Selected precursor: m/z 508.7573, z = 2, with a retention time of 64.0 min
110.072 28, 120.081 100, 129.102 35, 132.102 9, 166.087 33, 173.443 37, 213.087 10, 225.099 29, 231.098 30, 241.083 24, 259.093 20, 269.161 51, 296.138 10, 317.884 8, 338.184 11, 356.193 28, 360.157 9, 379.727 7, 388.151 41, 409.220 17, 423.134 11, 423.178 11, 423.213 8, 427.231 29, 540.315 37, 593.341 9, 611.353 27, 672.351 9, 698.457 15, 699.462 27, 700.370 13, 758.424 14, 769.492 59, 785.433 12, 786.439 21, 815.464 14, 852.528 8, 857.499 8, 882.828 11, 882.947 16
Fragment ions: 132.102 y1 +L; 269.161 y2 +H; 356.193 y3 +S; 427.231 y4 +A; 540.315 y5 +L; 611.353 y6 +A; 758.424 y7 +F; 259.093 b2 +EE; 338.184 y3-H2O; 409.220 y4-H2O; 593.341 y6-H2O; 241.083 b2-H2O; 388.151 b3-H2O; 231.098 a2; 225.099 int. SH; 296.138 int. ASH; 110.072 immonium H; 120.081 immonium F
Best candidate: EEFALASHL
Chance of being right: 99%
Molecular formula: C46H69N11O15 | Mass error: +2.5 ppm | Explained intensity: 57% | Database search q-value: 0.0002 | Protein's organism: Homo sapiens

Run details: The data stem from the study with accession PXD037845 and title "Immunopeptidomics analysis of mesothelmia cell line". Sample organism: Homo sapiens. Digestion: none; peptides measured without protease treatment. For these measurements the instrument was Orbitrap Fusion.